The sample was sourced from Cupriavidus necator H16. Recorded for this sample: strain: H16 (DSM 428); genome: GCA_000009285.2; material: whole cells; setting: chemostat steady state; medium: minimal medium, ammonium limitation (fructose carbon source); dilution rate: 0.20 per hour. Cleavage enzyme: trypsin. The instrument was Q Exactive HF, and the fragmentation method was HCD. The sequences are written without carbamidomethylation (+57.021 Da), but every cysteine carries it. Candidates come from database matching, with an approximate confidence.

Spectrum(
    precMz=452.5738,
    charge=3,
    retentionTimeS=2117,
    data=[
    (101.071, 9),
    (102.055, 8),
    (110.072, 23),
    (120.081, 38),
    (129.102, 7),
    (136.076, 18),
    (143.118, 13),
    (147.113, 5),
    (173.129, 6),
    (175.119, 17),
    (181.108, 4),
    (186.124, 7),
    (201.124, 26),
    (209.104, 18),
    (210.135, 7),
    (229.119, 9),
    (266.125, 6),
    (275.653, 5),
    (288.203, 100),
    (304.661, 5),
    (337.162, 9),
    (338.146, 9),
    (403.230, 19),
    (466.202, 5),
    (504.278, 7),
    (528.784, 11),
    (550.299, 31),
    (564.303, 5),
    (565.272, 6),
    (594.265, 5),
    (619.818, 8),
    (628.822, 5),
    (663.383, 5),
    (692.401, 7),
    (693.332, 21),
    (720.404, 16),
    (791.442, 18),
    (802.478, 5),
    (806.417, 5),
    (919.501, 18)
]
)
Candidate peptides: unknown